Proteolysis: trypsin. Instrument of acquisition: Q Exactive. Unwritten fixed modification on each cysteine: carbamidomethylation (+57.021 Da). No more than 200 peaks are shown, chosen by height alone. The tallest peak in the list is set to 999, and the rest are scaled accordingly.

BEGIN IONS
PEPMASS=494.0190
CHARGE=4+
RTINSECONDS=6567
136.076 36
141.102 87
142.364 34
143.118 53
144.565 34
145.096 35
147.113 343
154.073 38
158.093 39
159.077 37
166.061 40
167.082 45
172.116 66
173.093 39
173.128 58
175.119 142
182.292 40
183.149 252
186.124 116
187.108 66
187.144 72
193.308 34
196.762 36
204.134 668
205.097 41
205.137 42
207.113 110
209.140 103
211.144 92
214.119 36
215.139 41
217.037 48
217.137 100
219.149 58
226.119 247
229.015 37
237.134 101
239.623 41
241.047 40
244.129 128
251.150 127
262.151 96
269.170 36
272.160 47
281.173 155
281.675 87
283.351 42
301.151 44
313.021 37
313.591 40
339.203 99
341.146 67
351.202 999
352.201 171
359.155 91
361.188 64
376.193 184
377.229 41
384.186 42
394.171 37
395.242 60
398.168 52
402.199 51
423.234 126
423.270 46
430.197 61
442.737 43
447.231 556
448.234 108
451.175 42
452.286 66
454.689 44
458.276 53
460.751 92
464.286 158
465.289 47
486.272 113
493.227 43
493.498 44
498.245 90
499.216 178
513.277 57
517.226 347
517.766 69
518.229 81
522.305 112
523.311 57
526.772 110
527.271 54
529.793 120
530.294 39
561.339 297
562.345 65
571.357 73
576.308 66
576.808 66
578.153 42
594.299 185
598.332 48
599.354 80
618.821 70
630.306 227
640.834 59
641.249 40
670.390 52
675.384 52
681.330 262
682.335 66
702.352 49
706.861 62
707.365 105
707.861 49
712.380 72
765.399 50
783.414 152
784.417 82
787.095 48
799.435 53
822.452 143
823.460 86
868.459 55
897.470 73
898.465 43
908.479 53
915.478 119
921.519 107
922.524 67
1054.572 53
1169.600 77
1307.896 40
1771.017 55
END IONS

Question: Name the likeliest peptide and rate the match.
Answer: {"DKDTGLATLHVFNPIFGK": "high"}

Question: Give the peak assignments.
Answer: y1 +K 147.113, y2 +G 204.134, y3 +F 351.202, y4 +I 464.286, y5 +P 561.339, y5 2+ 281.173, y6 +N 675.384, y7 +F 822.452, y8 +V 921.519, y9 2+ +H 529.793, b2 +DK 244.129, b3 +D 359.155, b5 +TG 517.226, b6 +L 630.306, b9 +ATL 915.478, b10 2+ +H 526.772, b11 2+ +V 576.308, b13 2+ +FN 706.861, y2-H2O 186.124, y2-NH3 187.108, y15-NH3 2+ 799.435, b2-H2O 226.119, b3-H2O 341.146, b5-H2O 499.216, b9-H2O 897.470, b10-H2O 2+ 517.766, b12-H2O 2+ 640.834, internal AT-CO 145.096, internal TG 159.077, internal AT 173.093, internal PI-CO 183.149, internal TL-CO 187.144, internal FG 205.097, internal HV-CO 209.140, internal PI 211.144, internal TL 215.139, internal HV 237.134, internal LH 251.150, internal TGL 272.160, internal VFN 361.188, internal KDTG 402.199, internal ATLH 423.234, internal HVFN 498.245, y2 M+1 205.137, y5 2+ M+1 281.675, y4 M+1 465.289, b5 M+1 518.229, b10 2+ M+1 527.271, y9 2+ M+1 530.294, y5 M+1 562.345, b11 2+ M+1 576.808, b13 2+ M+1 707.365, b13 2+ M+2 707.861, y7 M+1 823.460, y8 M+1 922.524

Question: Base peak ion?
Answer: m/z 351.202 corresponds to y3, i.e. the last 3 residues (FGK), charge 1+.

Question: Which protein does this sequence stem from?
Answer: ER membrane protein complex subunit 1 (A0A8P4KGG6), residues 576 to 593 (shared; other genes: 5).

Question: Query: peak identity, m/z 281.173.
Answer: The m/z 281.173 peak is y5 2+, meaning the last 5 residues (PIFGK), charge 2+.